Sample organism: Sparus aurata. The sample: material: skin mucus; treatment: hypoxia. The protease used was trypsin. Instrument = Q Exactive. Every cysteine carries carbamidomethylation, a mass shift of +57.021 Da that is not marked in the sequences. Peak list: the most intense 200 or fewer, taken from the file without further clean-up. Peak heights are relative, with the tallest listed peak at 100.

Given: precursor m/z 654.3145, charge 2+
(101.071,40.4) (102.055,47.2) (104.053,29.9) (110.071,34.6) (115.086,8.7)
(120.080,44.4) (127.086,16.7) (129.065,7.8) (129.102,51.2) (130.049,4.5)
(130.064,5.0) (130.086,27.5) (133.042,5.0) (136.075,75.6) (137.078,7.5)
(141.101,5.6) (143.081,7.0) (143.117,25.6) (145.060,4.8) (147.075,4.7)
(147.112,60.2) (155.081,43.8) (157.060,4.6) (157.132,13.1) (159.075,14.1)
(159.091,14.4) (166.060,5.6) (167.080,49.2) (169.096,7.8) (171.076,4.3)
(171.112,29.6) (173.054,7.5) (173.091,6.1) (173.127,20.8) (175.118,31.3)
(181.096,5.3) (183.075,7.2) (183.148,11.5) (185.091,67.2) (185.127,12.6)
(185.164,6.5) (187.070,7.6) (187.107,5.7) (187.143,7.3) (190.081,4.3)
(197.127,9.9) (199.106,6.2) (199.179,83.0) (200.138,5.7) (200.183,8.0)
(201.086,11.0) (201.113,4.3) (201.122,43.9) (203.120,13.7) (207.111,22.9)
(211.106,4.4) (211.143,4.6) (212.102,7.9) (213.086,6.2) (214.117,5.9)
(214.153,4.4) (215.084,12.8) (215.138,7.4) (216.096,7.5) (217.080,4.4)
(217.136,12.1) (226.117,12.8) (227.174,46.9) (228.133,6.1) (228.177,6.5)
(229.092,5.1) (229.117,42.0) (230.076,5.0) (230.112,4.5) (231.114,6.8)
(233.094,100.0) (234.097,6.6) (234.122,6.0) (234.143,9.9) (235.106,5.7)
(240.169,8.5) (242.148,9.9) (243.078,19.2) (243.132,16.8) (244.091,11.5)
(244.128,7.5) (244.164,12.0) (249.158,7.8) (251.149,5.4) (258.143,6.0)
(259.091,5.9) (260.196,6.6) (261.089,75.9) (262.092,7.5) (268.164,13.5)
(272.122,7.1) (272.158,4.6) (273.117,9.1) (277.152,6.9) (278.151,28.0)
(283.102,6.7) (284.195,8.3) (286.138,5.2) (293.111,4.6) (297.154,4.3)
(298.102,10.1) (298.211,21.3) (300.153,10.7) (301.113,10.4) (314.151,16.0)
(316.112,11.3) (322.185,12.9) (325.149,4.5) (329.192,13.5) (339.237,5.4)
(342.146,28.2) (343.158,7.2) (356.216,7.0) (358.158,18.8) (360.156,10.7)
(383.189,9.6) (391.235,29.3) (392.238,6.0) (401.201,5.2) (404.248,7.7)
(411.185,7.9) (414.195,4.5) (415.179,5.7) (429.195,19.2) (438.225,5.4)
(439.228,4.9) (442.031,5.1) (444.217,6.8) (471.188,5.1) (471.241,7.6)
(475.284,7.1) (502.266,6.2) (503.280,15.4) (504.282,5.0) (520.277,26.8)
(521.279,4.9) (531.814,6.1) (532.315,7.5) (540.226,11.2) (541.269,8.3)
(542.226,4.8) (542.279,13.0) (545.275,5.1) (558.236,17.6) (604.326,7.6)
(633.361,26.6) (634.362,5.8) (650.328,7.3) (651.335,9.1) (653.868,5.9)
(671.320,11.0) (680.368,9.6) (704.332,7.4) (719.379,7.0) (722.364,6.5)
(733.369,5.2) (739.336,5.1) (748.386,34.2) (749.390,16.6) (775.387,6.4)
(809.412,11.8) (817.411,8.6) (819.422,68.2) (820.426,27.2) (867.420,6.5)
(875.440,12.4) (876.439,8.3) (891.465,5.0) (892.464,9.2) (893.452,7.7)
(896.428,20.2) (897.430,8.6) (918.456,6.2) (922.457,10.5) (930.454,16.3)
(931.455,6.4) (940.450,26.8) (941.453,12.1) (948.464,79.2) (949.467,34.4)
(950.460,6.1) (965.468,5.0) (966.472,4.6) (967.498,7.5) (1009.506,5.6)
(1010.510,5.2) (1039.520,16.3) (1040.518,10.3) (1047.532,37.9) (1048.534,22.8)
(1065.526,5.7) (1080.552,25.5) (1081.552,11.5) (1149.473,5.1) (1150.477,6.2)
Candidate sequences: {"EMVEADIELMK": "very strong"}
Modified residues: none
Chemical formula: C55H94N12O20S2
Error: -0.3 ppm
What each peak is: y1 +K (147.11), y2 +M (278.15), y3 +L (391.24), y4 +E (520.28), y5 +I (633.36), y6 +D (748.39), y7 +A (819.42), y8 +E (948.46), y9 +V (1047.53), b2 +EM (261.09), b3 +V (360.16), y1-18 (129.10), y1-17 (130.09), y4-18 (502.27), y8-18 (930.45), b2-18 (243.08), b3-18 (342.15), b4-18 (471.19), b5-18 (542.23), a1 (102.06), a2 (233.09), internal EAD-18 (298.10), internal VEA (300.15), internal EAD (316.11), internal IEL (356.22), internal DIE (358.16), internal VEAD (415.18), internal EADI (429.20), internal DIEL (471.24), M immonium (104.05), a2 isotope (234.10), b2 isotope (262.09), y3 isotope (392.24), y4 isotope (521.28), y5 isotope (634.36), y6 isotope (749.39), y7 isotope (820.43), y8-18 isotope (931.46), y8 isotope (949.47), y9 isotope (1048.53)